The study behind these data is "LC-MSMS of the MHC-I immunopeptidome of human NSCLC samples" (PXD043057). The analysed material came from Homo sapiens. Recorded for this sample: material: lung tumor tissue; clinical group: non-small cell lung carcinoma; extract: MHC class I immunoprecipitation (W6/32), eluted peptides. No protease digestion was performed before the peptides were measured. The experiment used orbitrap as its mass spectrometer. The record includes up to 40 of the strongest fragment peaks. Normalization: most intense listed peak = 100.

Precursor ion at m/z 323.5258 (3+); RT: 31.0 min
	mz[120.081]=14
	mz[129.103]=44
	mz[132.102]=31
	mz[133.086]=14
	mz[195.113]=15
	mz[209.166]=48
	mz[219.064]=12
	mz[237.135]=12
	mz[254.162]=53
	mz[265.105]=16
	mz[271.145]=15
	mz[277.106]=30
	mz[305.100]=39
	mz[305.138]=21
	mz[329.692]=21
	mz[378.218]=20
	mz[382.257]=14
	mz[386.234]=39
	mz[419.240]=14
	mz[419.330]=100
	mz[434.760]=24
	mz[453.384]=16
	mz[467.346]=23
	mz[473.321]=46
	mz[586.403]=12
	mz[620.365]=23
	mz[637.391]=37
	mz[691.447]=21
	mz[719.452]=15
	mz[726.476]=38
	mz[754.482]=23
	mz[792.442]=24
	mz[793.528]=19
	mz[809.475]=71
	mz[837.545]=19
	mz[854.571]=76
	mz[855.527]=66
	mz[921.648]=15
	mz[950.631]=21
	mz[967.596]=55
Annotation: 132.102 y1, 237.135 b2-NH3, 254.162 b2, 419.240 b7 2+, 620.365 b5-NH3, 637.391 b5
Top candidate: RPVQRAEL
Estimated confidence: 90%
Modifications: none | Monoisotopic mass: 967.5563 Da | Intensity explained: 14% | Protein: Basement membrane-specific heparan sulfate proteoglycan core protein (HSPG2, P98160) | Location: 675-682 | Species: Homo sapiens